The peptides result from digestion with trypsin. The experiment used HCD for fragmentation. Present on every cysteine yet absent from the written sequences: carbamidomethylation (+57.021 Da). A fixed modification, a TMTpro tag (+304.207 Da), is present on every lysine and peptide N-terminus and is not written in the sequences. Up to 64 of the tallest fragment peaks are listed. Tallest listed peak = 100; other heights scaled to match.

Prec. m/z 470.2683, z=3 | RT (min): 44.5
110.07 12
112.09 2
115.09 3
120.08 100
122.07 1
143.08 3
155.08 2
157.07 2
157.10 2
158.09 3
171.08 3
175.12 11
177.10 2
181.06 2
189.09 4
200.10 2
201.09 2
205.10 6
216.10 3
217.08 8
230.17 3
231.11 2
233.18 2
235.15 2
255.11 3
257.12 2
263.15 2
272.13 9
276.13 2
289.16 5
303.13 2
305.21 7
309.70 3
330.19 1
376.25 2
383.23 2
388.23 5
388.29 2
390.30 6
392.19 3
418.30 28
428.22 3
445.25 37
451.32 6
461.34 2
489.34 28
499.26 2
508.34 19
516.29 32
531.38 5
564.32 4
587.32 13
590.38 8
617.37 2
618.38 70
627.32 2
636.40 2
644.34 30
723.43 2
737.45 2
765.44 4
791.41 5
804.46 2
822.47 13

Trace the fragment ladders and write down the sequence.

The neutral mass calculated from the precursor m/z 470.2683 and charge 3+ is 1407.783 Da.

y ladder as read from the C-terminus, with water plus a proton (19.018) as the base:
y1 175.12: +156.10 = R
y2 289.16: +114.04 = N
y3 388.23: +99.07 = V
y4 445.25: +57.02 = G
y5 516.29: +71.04 = A
y6 587.32: +71.03 = A
y7 644.34: +57.02 = G
y8 791.41: +147.07 = F
Delta mass, final y ion to intact peptide (MH+): 617.38 = residues not identified by this step

b ions read from the N-terminal end; the starting point is a proton (1.007):
b1 418.30: +417.29 = L/I with the terminal +304.21
b2 489.34: +71.04 = A
b3 618.38: +129.04 = E
b4 765.44: +147.06 = F
b5 822.47: +57.03 = G

The spectrum matches LAEFGAAGVNR, whose calculated mass is 1407.780 Da. These steps cannot tell L from I.

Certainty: 99%
Peak annotations: 175.12 -> y1 +R | 289.16 -> y2 +N | 388.23 -> y3 +V | 445.25 -> y4 +G | 516.29 -> y5 +A | 587.32 -> y6 +A | 644.34 -> y7 +G | 791.41 -> y8 +F | 418.30 -> b1 +L | 489.34 -> b2 +A | 618.38 -> b3 +E | 765.44 -> b4 +F | 822.47 -> b5 +G | 158.09 -> y1-NH3 | 272.13 -> y2-NH3 | 428.22 -> y4-NH3 | 499.26 -> y5-NH3 | 627.32 -> y7-NH3 | 804.46 -> b5-H2O | 390.30 -> a1 | 461.34 -> a2 | 590.38 -> a3 | 737.45 -> a4 | 115.09 -> internal AA-CO | 143.08 -> internal AA | 157.10 -> internal GV | 177.10 -> internal FG-CO | 200.10 -> internal GAA | 201.09 -> internal AE | 205.10 -> internal FG | 257.12 -> internal GAAG | 276.13 -> internal FGA | 112.09 -> imm. R-NH3 | 120.08 -> imm. F | 305.21 -> intact tag